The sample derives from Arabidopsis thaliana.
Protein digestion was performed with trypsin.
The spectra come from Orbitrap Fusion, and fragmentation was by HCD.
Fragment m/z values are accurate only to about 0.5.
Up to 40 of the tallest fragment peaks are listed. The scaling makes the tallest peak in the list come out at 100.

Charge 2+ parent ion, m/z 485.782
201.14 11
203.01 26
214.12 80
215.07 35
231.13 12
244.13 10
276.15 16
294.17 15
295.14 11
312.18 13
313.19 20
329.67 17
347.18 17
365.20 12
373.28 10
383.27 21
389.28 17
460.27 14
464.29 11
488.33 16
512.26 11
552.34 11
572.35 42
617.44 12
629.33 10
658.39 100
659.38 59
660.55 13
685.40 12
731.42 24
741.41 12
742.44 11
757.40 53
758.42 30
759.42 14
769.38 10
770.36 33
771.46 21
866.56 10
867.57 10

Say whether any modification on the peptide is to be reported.
No reportable modification.

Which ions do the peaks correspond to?
276.15: y2 +EK, 347.18: y3 +A, 460.27: y4 +I, 658.39: y6 +PT, 329.67: y6(2+), 757.40: y7 +V, 214.12: b2 +NV, 313.19: b3 +V, 758.42: y7+i

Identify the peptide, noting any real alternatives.
NVVPTIAEK (0.99)

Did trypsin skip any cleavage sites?
No site was missed.